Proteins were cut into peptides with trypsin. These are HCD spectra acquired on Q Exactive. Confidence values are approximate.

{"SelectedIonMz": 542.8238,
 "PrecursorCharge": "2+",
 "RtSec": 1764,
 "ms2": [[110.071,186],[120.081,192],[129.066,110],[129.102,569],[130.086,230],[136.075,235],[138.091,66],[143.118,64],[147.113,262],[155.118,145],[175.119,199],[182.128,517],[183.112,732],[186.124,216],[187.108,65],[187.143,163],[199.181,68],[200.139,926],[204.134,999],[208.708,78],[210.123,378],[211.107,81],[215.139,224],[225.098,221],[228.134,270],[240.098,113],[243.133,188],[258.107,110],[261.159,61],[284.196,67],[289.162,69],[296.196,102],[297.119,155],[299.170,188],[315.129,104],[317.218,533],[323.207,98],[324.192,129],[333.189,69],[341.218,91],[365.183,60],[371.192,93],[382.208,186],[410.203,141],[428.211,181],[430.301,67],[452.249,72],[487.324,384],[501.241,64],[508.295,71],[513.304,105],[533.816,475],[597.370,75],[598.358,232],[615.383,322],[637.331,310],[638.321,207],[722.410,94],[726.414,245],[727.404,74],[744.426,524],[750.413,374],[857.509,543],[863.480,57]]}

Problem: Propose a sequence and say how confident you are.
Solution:
1. QVIEQGLIGK [very strong]

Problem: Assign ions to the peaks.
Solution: 147.113 y1, 204.134 y2, 317.218 y3, 430.301 y4, 487.324 y5, 615.383 y6, 744.426 y7, 857.509 y8, 228.134 b2, 341.218 b3, 129.102 y1-H2O, 130.086 y1-NH3, 186.124 y2-H2O, 187.108 y2-NH3, 598.358 y6-NH3, 726.414 y7-H2O, 727.404 y7-NH3, 210.123 b2-H2O, 211.107 b2-NH3, 323.207 b3-H2O, 324.192 b3-NH3, 452.249 b4-H2O, 637.331 b6-H2O, 750.413 b7-H2O, 200.139 a2, 533.816 prec-H2O²⁺, 215.139 internal IE-CO, 240.098 internal EQ-H2O, 243.133 internal IE, 258.107 internal EQ, 284.196 internal GLI, 297.119 internal EQG-H2O, 299.170 internal QGL, 315.129 internal EQG, 371.192 internal IEQ, 428.211 internal IEQG

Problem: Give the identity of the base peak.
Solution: Ion: y2. m/z: 204.134. Corresponds to the last 2 residues (GK), charge 1+.